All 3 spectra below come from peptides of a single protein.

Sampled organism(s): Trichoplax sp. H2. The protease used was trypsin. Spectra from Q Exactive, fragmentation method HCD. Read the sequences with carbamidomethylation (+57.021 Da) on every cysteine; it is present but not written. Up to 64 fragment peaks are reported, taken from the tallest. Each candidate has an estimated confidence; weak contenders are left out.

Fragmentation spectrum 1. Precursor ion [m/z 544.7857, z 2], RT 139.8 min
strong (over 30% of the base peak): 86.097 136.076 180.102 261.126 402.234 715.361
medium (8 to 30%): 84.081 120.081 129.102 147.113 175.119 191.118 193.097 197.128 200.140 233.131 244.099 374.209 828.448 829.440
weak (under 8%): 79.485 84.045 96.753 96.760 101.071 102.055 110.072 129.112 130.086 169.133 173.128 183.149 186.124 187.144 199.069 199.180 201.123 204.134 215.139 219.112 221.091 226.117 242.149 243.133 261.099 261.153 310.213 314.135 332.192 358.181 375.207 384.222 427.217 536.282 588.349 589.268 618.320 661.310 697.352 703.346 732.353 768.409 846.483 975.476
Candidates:
  IM[Oxidation]LPTDPTGK - 0.99
Interpreted peaks: immonium L/I 86.097, b2 261.126, y7 715.361, y4 402.234, y1-H2O 129.102, y8 828.448, immonium K-NH3 84.081, b2-CH4SO 197.128, a2 233.131, y1 147.113, b3 374.209, y2 204.134, internal PTD 314.135, internal LPTD 427.217, y4-H2O 384.222, y7^2+ 358.181, b3-CH4SO 310.213, y2-H2O 186.124, y1-NH3 130.086, y7-H2O 697.352, y9 975.476

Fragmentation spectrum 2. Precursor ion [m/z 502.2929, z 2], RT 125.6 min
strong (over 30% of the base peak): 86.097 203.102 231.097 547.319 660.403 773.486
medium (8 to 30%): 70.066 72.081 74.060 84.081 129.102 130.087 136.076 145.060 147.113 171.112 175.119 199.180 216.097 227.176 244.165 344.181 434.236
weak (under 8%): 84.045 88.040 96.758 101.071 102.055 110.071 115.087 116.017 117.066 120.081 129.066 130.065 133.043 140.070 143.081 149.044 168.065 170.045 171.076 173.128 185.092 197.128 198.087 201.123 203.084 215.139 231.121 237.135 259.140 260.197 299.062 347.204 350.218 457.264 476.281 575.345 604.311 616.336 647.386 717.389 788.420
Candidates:
  TEIIISATR - 0.99
Interpreted peaks: b2 231.097, immonium L/I 86.097, a2 203.102, y5 547.319, y6 660.403, y7 773.486, y4 434.236, b3 344.181, internal II-CO 199.180, y1 175.119, a1 74.060, internal II 227.176, internal IS 201.123, immonium E 102.055, immonium E-H2O 84.045, b4 457.264, y3 347.204, internal IS-CO 173.128, y2-NH3 259.140

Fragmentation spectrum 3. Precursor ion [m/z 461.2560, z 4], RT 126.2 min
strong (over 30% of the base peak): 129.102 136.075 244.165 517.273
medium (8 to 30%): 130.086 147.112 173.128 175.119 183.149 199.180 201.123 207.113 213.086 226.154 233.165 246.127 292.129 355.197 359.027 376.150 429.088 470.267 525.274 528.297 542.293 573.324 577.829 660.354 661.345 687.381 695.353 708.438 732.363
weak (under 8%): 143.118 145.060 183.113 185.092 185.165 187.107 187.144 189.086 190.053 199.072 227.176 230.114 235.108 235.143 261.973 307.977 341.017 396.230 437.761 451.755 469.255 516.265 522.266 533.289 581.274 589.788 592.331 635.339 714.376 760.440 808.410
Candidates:
  SGPKKPLPDYVSISEPK - 0.99
Interpreted peaks: y2 244.165, y1-H2O 129.102, immonium Y 136.075, y2-H2O 226.154, b10^2+ 542.293, y6 660.354, y1 147.112, internal PDY 376.150, y5 573.324, y3-H2O 355.197, y1-NH3 130.086, b7 708.438, b10-H2O^2+ 533.289, b12^2+ 635.339, b9-H2O^2+ 451.755, y3^2+ 187.107, b2 145.060

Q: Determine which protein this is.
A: 30S ribosomal protein S3, chloroplastic (TRIADDRAFT_38207, B3S7B3, Trichoplax adhaerens).

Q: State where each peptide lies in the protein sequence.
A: TEIIISATR (47-55), IMLPTDPTGK (189-198), SGPKKPLPDYVSISEPK (199-215).

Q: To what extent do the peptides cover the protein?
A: Residues covered: 36; residues in the protein: 228; coverage: 16%.